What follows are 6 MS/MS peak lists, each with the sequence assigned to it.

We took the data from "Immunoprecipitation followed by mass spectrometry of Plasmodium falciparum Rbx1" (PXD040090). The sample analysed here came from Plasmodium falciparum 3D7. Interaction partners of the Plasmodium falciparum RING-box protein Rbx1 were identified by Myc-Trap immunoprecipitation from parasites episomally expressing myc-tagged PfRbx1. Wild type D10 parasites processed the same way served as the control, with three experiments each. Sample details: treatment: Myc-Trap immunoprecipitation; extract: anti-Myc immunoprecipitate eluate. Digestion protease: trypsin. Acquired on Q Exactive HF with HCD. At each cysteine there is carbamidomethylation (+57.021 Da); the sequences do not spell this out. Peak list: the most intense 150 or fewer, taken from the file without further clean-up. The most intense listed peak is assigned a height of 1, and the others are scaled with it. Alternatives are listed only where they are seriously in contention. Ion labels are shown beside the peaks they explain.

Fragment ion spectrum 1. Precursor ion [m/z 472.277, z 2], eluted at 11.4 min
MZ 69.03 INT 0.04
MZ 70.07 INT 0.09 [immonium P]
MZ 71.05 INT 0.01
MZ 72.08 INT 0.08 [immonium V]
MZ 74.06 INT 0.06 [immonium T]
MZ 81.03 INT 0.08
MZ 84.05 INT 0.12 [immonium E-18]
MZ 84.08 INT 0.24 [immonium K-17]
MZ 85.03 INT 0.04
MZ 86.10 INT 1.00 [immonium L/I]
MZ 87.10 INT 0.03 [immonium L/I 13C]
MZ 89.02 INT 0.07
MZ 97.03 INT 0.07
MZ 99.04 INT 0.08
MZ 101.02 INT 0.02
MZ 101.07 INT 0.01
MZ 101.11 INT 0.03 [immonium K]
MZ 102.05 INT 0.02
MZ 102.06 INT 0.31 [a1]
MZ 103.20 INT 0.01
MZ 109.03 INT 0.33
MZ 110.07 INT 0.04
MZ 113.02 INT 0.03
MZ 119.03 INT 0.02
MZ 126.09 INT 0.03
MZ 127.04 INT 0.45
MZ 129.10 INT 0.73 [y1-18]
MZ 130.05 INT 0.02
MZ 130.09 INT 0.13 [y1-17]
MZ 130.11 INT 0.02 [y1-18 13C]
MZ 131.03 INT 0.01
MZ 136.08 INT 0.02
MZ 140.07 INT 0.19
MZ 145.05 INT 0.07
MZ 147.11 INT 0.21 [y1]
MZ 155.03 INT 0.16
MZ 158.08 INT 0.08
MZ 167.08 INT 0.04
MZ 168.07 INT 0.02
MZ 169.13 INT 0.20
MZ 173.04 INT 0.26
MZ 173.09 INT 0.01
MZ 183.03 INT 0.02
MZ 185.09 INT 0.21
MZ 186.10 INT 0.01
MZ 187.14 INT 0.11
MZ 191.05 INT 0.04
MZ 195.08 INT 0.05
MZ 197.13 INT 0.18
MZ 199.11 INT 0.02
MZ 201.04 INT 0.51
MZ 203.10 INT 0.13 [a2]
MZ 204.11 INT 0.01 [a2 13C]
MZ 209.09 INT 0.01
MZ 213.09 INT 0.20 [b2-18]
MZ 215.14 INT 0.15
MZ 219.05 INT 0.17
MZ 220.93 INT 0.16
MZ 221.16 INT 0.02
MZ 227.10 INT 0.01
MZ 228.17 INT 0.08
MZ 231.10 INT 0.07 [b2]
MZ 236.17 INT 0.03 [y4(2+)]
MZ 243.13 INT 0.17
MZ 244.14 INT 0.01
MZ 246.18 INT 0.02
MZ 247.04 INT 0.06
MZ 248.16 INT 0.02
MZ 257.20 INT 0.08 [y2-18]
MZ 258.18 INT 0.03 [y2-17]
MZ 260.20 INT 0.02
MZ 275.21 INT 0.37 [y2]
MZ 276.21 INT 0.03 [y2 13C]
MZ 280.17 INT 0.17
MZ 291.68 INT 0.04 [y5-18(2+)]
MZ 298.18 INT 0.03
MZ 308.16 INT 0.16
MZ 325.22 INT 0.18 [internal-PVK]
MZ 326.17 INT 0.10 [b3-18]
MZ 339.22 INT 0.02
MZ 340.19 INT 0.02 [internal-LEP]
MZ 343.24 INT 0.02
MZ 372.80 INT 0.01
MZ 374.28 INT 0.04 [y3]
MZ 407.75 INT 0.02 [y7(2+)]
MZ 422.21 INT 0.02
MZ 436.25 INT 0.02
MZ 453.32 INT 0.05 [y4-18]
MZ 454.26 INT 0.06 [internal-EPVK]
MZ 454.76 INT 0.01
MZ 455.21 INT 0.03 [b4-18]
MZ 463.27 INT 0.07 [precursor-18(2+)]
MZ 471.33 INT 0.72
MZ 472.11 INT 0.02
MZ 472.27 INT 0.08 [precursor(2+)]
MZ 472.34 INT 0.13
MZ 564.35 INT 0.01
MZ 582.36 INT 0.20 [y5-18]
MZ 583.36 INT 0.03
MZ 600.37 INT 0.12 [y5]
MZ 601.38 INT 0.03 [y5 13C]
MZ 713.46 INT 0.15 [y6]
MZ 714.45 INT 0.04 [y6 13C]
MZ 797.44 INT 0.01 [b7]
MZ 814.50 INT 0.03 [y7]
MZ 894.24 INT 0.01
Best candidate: ETLEPVKK
Confidence: confident
Modifications: none
Cleavages seen: 7 of 7
Observed mass: 942.539 Da

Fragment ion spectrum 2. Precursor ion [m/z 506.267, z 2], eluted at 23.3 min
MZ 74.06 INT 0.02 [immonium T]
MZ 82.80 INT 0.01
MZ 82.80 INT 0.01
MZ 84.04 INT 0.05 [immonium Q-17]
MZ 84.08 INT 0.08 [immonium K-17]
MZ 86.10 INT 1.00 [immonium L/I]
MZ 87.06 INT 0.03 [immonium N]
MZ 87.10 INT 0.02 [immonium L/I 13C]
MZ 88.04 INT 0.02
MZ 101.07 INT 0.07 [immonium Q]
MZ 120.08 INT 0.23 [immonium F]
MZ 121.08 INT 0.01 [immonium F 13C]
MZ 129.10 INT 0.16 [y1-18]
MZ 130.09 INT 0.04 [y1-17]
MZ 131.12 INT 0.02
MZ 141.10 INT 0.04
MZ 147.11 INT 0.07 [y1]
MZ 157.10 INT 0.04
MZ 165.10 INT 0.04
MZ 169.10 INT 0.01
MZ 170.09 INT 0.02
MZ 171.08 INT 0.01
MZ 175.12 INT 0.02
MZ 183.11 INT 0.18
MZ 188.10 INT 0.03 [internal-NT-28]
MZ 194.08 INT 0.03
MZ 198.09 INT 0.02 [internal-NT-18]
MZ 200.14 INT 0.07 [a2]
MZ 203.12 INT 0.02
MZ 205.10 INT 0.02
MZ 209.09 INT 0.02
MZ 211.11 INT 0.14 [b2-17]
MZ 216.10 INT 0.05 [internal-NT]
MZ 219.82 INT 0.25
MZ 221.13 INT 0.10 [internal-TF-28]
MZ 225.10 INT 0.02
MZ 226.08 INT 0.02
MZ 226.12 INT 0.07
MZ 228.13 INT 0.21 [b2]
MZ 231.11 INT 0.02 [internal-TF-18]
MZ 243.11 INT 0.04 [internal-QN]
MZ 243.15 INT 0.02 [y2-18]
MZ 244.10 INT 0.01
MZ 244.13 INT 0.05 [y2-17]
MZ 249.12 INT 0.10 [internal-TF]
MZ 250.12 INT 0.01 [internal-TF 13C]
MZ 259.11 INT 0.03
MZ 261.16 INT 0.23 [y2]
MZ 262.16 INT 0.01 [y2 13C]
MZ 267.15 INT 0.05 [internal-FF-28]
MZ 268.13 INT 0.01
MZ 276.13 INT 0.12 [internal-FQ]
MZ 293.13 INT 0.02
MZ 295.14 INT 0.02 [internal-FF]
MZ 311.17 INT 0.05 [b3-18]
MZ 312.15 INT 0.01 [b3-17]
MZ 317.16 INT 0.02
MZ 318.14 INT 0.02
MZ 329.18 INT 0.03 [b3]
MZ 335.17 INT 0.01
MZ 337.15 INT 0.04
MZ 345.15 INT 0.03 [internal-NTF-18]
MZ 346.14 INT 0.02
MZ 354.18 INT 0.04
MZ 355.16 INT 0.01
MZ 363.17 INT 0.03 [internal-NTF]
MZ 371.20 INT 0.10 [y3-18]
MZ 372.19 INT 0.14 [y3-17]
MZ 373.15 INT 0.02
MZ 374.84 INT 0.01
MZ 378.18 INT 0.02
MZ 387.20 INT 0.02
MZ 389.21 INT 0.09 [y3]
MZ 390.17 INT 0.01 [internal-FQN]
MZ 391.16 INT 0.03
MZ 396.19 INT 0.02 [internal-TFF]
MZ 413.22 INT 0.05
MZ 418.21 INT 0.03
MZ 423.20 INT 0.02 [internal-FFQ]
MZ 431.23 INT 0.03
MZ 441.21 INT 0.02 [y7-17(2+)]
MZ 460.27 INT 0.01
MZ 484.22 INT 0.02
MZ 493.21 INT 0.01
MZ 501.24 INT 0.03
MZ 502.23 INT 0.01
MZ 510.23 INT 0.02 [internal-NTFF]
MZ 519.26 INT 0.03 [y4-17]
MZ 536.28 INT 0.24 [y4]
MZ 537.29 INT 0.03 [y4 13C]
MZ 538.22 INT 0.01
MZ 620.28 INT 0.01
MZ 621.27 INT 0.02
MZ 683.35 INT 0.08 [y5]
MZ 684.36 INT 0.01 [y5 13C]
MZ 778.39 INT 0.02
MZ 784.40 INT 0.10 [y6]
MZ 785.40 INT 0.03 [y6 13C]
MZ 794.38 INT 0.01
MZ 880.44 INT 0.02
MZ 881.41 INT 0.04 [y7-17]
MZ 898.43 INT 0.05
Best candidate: LNTFFQNK
Confidence: confident
Modifications: none
Cleavages seen: 6 of 7
Observed mass: 1010.519 Da

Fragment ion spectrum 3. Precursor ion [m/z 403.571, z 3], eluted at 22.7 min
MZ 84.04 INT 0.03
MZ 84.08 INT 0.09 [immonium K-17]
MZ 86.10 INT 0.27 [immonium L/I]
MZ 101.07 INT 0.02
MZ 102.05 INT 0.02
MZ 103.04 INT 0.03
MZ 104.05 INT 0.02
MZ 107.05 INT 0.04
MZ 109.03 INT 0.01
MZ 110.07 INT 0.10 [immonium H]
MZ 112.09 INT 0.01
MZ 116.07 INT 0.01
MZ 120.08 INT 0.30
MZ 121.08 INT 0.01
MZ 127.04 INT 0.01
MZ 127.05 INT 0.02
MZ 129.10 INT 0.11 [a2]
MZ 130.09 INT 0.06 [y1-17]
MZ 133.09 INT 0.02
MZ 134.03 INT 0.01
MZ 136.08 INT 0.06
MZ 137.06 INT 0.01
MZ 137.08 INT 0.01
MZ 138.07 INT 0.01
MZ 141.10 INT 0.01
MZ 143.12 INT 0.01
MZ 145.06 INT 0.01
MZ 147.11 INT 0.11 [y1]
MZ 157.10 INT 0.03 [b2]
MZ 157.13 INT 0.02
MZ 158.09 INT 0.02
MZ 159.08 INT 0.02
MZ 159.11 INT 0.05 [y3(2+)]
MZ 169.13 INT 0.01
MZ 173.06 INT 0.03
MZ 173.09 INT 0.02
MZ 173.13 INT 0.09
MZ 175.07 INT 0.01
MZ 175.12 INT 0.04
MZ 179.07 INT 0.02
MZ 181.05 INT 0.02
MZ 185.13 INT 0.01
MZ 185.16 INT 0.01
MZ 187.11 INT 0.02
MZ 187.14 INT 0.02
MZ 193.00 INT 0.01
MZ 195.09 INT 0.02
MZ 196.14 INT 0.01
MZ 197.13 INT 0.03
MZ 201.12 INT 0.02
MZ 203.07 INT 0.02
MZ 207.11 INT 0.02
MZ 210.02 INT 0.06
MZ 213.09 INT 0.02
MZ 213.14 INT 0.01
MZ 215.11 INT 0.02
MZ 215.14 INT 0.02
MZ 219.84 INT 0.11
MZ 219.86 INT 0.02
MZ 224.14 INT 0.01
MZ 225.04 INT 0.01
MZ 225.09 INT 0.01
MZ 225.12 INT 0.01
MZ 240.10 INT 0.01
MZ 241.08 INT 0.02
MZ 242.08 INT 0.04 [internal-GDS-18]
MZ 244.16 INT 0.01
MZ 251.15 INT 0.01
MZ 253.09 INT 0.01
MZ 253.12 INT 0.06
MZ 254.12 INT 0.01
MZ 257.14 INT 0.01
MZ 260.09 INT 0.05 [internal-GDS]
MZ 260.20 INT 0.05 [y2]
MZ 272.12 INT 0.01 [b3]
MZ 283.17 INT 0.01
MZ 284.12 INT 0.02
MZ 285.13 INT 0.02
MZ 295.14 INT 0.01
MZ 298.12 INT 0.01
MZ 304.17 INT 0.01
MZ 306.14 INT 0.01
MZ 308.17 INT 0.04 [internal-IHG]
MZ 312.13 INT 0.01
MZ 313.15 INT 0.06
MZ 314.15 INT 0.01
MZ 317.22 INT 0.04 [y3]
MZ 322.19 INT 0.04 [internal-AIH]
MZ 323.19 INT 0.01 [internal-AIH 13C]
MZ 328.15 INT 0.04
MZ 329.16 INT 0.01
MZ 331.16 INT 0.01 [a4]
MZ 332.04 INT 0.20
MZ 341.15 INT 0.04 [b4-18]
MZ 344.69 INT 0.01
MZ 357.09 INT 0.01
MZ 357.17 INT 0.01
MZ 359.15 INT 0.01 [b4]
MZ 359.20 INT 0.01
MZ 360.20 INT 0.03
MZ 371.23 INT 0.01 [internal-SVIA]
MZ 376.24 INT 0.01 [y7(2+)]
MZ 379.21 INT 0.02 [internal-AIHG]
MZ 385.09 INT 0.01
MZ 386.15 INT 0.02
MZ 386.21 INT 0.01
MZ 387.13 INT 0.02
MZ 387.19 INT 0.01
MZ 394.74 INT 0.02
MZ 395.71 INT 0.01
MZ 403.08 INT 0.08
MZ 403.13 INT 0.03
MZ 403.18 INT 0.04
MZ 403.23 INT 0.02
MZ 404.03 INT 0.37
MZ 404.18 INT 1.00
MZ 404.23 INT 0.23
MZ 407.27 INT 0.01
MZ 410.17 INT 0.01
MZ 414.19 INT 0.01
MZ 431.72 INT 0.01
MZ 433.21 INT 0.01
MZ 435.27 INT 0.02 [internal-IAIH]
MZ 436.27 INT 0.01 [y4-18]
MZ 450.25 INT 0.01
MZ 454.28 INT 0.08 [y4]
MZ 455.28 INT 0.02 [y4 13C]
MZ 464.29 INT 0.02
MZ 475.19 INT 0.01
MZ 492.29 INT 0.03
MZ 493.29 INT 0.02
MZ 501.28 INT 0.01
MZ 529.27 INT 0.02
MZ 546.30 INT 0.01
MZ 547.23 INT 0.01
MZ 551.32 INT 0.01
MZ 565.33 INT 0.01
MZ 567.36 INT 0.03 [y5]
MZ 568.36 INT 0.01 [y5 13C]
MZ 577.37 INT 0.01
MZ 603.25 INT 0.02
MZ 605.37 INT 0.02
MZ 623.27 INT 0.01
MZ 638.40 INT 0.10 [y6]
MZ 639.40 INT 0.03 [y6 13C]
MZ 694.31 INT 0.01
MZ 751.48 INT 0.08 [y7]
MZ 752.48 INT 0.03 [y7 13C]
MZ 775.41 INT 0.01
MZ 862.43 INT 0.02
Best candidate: VGDSVIAIHGIK
Confidence: confident
Modifications: none
Cleavages seen: 10 of 11
Observed mass: 1207.691 Da

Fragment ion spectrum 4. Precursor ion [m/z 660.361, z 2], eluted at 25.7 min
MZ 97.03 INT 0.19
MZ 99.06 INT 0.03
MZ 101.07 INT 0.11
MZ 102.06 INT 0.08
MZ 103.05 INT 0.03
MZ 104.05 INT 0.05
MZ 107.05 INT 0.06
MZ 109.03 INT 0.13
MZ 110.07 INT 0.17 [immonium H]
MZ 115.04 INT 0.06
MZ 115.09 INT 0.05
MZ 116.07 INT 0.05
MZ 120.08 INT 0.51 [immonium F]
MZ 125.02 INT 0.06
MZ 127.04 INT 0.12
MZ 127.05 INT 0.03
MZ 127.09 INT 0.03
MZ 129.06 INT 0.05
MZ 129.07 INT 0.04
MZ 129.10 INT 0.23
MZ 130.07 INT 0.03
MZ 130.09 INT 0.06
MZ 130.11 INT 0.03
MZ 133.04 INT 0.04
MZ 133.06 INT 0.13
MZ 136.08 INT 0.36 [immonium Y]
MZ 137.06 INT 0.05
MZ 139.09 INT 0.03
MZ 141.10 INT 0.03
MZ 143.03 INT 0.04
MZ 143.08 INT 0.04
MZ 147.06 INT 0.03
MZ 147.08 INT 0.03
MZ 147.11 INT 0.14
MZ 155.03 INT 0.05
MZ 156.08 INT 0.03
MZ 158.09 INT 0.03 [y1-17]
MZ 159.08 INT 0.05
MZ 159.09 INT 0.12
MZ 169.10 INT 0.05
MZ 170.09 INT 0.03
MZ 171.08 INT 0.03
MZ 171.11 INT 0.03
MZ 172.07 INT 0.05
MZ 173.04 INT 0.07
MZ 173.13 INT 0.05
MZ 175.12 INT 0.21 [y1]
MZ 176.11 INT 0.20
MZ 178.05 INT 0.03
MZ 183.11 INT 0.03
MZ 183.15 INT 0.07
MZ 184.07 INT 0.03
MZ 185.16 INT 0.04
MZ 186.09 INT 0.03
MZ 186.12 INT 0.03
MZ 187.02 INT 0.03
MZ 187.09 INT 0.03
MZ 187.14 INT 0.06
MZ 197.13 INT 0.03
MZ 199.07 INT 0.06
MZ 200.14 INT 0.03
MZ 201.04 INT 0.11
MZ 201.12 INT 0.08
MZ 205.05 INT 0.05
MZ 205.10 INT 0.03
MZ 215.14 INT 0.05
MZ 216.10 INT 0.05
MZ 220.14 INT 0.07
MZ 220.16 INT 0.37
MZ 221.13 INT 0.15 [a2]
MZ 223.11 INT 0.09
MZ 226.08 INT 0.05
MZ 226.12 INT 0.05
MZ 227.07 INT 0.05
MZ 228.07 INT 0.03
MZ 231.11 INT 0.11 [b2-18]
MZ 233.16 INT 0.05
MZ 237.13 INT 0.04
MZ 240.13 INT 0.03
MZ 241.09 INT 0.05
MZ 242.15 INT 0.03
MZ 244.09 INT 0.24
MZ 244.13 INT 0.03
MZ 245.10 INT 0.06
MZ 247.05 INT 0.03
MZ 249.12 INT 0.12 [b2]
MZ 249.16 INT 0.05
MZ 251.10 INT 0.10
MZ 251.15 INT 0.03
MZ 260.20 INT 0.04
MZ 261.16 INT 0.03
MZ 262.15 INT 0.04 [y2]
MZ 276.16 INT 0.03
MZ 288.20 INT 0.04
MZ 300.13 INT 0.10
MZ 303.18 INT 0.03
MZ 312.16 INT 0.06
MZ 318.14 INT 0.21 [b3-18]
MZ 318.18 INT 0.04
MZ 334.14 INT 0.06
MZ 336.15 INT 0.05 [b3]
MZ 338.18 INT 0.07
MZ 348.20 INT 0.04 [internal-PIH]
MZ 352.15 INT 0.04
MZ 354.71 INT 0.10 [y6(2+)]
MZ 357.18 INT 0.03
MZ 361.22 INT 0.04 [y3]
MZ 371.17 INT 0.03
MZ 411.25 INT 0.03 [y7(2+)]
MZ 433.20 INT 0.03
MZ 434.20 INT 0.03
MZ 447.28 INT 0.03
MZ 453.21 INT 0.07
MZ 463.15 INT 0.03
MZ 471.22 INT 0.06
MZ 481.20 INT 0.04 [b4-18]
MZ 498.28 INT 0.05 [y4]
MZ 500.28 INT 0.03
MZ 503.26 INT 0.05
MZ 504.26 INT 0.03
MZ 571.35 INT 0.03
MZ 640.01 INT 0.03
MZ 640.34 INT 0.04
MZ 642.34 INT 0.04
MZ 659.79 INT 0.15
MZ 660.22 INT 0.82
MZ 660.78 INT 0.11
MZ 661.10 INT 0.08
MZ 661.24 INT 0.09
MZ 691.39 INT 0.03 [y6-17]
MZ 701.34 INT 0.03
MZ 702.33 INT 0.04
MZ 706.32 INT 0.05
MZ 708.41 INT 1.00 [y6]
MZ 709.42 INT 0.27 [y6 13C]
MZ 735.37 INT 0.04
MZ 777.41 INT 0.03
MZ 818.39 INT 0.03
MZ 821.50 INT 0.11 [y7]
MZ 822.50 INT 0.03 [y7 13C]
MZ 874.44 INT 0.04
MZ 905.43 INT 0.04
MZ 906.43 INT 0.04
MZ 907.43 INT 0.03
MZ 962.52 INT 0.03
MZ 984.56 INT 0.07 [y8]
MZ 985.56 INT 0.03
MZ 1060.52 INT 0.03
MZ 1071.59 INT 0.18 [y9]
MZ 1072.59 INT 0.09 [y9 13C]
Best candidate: FTSYIPIHVSR
Confidence: confident
Modifications: none
Cleavages seen: 8 of 10
Observed mass: 1318.707 Da

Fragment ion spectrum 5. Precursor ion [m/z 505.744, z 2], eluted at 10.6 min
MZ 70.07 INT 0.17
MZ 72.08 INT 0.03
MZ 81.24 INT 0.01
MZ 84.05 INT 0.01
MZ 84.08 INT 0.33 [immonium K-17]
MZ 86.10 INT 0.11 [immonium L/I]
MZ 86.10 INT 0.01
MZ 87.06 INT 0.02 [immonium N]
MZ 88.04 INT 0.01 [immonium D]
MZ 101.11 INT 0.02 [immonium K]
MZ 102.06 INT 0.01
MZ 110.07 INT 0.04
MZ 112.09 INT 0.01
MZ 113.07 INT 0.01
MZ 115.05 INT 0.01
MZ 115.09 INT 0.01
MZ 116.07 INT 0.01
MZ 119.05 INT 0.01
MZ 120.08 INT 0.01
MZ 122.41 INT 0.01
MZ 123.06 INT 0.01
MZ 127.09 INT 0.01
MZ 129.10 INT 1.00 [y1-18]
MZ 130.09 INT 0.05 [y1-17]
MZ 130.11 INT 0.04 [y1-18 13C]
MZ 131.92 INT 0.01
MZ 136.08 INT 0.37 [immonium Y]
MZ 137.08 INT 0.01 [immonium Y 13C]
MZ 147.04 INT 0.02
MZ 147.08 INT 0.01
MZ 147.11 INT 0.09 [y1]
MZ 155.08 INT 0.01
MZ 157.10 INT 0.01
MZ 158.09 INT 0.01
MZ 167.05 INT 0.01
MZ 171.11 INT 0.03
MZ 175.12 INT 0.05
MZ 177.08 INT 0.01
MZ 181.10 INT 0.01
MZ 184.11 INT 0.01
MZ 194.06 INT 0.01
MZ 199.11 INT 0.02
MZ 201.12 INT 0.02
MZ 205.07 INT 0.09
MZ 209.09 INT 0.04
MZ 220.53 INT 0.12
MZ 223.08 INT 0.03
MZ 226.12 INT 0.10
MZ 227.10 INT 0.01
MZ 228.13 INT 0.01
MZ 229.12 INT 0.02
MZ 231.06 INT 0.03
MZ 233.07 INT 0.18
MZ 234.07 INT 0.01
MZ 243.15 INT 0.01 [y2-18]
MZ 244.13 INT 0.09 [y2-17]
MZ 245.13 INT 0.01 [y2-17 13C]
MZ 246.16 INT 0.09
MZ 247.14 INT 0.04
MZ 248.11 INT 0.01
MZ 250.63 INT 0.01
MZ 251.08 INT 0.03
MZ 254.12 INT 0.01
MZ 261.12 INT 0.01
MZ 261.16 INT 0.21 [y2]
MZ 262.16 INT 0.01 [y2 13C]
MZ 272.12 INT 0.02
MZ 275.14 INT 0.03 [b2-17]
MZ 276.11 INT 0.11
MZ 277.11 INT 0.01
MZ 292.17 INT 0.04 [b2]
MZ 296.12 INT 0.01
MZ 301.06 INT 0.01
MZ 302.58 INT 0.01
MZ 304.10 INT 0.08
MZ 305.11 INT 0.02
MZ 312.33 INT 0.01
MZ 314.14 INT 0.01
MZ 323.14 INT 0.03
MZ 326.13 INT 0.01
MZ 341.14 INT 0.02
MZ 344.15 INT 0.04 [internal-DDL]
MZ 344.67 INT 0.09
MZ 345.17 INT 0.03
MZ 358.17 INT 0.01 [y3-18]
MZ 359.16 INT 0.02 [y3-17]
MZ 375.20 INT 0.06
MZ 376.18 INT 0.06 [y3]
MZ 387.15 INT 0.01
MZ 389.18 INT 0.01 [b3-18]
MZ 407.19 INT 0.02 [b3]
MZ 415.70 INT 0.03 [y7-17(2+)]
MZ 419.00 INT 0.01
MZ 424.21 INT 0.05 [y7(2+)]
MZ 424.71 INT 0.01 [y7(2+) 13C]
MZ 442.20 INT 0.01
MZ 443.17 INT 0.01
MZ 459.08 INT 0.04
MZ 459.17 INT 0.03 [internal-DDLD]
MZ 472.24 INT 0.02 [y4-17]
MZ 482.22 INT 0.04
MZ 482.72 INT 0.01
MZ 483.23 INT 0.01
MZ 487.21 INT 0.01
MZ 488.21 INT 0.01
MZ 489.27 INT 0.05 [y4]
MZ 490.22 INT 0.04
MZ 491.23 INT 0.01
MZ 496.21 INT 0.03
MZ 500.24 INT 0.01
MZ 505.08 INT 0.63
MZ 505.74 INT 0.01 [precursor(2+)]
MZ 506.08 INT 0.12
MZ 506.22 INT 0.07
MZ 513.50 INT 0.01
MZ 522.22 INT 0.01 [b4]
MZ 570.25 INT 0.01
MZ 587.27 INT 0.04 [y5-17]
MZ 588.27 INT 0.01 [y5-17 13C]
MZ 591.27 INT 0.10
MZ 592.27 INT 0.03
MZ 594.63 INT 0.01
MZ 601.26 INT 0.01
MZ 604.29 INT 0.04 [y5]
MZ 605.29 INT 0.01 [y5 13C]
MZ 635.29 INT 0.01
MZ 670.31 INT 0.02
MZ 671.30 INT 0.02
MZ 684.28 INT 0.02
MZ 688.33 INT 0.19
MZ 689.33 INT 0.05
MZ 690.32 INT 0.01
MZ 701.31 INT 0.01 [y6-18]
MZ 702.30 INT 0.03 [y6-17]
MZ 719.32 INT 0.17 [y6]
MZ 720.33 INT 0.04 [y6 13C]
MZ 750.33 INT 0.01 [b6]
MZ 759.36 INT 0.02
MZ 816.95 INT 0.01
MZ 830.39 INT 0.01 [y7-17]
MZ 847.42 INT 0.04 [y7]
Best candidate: YKDDLDNK
Confidence: confident
Modifications: none
Cleavages seen: 7 of 7
Observed mass: 1009.473 Da

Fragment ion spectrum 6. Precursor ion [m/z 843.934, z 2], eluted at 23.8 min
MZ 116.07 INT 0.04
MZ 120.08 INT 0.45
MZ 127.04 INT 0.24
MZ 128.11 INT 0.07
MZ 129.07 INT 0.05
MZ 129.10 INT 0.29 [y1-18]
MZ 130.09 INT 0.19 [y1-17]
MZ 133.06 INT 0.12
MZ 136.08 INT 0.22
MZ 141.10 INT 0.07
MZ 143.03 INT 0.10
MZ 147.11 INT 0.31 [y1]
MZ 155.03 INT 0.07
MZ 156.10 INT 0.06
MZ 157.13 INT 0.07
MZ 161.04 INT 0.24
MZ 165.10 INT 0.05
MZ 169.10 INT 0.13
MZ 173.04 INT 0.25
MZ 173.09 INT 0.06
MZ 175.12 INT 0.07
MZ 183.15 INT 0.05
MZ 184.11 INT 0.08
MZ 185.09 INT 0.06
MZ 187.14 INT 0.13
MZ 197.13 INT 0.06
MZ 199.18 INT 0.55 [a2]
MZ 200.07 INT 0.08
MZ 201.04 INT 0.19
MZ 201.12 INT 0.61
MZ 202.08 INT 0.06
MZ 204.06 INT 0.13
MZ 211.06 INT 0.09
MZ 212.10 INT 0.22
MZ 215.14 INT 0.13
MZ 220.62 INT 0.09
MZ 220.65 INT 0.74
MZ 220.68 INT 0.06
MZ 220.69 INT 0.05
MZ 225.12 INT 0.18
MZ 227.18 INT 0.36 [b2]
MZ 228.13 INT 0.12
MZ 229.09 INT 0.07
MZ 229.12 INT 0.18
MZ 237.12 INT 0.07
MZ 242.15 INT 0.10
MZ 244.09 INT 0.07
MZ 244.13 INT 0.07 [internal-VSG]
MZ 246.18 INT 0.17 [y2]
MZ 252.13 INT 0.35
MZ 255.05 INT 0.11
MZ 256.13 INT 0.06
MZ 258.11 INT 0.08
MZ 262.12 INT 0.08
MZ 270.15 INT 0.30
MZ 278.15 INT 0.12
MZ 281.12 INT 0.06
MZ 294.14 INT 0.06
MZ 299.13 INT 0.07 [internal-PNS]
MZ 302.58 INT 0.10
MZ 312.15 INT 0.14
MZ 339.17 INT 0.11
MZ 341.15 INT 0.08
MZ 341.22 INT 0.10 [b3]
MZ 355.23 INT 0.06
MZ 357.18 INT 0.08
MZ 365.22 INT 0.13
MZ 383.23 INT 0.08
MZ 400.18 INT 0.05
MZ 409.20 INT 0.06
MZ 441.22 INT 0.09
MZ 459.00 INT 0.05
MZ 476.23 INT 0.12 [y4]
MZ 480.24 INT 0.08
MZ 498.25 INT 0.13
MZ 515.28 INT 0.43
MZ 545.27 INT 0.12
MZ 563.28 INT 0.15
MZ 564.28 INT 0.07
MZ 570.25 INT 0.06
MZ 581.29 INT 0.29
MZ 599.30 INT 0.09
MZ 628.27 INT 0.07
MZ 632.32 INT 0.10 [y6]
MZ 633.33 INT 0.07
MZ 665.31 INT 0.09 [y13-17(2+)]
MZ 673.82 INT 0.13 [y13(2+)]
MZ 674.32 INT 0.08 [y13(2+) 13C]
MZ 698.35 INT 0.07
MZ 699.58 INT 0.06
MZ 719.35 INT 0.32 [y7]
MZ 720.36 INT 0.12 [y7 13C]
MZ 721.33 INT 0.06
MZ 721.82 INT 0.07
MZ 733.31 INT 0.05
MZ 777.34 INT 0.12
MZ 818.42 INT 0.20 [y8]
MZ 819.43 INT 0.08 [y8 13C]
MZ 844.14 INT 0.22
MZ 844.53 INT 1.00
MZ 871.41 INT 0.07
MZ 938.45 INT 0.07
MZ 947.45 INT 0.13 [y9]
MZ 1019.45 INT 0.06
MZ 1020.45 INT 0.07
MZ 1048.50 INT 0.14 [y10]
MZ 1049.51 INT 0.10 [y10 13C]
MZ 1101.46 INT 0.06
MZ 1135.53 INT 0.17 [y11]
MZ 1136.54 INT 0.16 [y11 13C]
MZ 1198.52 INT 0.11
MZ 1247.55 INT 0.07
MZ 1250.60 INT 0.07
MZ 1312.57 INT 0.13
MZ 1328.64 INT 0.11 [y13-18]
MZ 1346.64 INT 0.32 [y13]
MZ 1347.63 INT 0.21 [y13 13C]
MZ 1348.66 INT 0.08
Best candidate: LLNPNSTEVSGVDDVK
Confidence: confident
Modifications: none
Cleavages seen: 11 of 15
Observed mass: 1685.853 Da